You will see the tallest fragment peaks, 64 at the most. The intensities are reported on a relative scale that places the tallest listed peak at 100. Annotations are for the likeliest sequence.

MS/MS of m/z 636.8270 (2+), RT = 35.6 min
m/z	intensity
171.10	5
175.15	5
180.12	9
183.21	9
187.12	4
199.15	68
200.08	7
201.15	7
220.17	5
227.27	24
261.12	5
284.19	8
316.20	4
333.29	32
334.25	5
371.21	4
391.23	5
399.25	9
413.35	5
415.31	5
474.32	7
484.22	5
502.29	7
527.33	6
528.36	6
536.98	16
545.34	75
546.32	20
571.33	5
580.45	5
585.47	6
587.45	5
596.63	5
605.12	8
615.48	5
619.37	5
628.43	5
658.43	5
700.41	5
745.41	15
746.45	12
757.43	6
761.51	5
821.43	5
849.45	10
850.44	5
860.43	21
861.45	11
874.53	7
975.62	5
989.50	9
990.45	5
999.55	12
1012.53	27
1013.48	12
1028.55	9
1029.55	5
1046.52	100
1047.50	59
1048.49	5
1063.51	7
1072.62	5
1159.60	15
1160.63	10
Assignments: {"y2 +WK": 333.29, "y4 +PD": 545.34, "y5 +L": 658.43, "y6 +S": 745.41, "y7 +D": 860.43, "y8 +E": 989.50, "y9 +G": 1046.52, "y10 +L": 1159.60, "y10^2+": 580.45, "b2 +LL": 227.27, "b3 +G": 284.19, "b4 +E": 413.35, "b6 +DS": 615.48, "y2-NH3": 316.20, "y4-H2O": 527.33, "y9-H2O": 1028.55, "a2": 199.15, "a7": 700.41, "y4 iso1": 546.32, "y7 iso1": 861.45, "y8 iso1": 990.45, "y9 iso1": 1047.50, "y10 iso1": 1160.63}
Call: LLGEDSLPDWK (secure, 99%)
Chemical formula: C58H89N13O19
Precursor mass error: -0.3 ppm
Explained intensity: 64%
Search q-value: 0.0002
Precursor neutral mass: 1271.639 Da

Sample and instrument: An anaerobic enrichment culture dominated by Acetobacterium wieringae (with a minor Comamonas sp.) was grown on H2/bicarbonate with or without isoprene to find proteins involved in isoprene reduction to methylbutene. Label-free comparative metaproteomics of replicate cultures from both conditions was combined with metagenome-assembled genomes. The sample: organism: enrichment culture (Acetobacterium wieringae and Comamonas sp.); material: cells; medium: H2/bicarbonate minimal medium; treatment: no isoprene; time: 10 days. The peptides come from proteins digested with trypsin. Acquired on Orbitrap Fusion Lumos with HCD. Fragment m/z values are accurate only to about 0.5.